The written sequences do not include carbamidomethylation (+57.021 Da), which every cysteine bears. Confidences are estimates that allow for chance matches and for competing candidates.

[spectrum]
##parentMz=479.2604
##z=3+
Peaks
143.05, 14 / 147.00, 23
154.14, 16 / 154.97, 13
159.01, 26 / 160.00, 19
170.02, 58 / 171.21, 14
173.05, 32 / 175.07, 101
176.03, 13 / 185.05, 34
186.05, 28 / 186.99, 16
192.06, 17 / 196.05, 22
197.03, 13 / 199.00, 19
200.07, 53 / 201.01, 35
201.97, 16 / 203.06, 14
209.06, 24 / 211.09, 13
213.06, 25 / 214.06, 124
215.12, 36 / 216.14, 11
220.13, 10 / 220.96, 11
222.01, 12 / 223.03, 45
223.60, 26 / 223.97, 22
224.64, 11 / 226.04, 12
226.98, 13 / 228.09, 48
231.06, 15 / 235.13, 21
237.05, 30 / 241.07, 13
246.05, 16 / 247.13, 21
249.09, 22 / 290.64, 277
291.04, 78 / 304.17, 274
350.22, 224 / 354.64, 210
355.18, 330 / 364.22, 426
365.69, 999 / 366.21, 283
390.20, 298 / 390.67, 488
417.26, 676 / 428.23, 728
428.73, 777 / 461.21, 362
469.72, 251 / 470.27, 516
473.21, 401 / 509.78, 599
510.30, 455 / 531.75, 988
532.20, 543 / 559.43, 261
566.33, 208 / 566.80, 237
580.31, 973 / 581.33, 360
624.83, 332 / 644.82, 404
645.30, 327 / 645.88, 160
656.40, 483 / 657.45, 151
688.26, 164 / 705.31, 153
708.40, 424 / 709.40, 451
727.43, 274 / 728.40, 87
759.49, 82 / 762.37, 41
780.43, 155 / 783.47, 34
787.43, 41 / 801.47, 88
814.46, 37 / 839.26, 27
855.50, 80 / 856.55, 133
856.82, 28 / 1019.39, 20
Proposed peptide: LRAESVAQYLER with an M+1 precursor (90%)
Formula: C62H103N19O20; Monoisotopic mass: 1433.7627 Da; Matched intensity: 45%; Bond coverage: 7 of 11; Order taken from the database: L1-E4, S5-V6
Fragment annotation:
y4	580.31
b8++	428.73
y3	417.26
b9++	509.78
b4	470.27
y6++	390.67
b6	656.40
b7++	364.22
y5	708.40
parent-H2O+++	473.21
y4 isotope	581.33
y4++	290.64
y2	304.17
b7	727.43
b10++	566.80
y5++	354.64
b6 isotope	657.45
y1	175.07
b7 isotope	728.40
b8	855.50
y6-NH3	762.37

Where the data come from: Digest: trypsin. Spectra from LTQ Orbitrap Elite. Fragment m/z values are accurate only to about 0.5.